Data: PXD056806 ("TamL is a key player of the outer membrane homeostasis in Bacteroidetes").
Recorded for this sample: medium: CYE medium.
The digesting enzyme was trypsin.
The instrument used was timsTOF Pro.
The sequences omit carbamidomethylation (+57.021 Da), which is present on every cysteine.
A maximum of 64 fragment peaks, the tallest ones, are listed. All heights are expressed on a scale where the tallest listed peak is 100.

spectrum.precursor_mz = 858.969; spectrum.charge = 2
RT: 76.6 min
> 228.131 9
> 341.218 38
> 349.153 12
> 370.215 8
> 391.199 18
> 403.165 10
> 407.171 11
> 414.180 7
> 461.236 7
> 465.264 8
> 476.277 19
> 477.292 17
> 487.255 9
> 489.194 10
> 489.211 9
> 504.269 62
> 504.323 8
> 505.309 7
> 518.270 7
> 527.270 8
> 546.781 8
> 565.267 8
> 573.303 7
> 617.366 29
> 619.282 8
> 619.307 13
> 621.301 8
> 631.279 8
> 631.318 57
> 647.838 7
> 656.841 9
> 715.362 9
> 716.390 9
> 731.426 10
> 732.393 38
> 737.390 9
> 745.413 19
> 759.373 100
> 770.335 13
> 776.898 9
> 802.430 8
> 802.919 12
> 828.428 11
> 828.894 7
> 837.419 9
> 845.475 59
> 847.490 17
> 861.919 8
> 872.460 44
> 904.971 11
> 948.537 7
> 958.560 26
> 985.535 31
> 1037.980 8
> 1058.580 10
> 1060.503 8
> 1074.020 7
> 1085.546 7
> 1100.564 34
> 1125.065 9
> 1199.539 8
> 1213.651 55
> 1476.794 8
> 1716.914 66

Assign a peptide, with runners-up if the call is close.
INLYIDLIQNNDIR (prob. 0.99)

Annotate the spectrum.
228.131  b2
341.218  b3
391.199  internal NLY
487.255  b4-NH3
617.366  b5
631.318  y5
715.362  b6-NH3
732.393  b6
745.413  y12++
759.373  y6
802.430  y13++
845.475  b7
872.460  y7
958.560  b8
985.535  y8
1100.564  y9
1213.651  y10

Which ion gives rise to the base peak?
m/z 759.373 is labelled y6, which refers to the last 6 residues (QNNDIR), charge 1+.

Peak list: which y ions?
y5, y6, y7, y8, y9, y10, y12 and y13.